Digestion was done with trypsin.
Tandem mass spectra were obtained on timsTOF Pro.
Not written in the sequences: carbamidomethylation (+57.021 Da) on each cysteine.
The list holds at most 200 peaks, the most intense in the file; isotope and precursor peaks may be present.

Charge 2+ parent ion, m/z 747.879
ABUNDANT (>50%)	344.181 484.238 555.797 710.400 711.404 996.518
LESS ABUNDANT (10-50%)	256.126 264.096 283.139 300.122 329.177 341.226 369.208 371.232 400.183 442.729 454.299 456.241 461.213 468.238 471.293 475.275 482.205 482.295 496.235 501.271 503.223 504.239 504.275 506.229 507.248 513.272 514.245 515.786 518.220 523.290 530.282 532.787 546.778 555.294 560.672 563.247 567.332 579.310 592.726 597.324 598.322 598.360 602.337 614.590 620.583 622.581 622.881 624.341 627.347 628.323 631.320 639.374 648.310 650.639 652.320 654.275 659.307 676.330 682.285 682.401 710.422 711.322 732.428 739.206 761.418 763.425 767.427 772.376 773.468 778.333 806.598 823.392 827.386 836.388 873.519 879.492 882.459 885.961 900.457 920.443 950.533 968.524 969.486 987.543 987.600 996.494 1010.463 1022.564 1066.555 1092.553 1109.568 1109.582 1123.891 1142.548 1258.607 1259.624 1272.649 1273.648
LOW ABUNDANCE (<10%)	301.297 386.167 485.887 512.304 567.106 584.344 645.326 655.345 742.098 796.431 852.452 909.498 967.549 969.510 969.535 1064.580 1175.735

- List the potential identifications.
  DPSALILGDNIYFG
How sure: 0.98

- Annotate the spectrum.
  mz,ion
484.238,b5
710.400,b7
711.404,b7 M+1
996.494,b10
1109.582,b11
597.324,b6
882.459,b9
767.427,b8
1272.649,b12
456.241,a5
598.322,b6 M+1
1273.648,b12 M+1
579.310,b6-H2O
300.122,b3
1092.553,b11-NH3
386.167,y3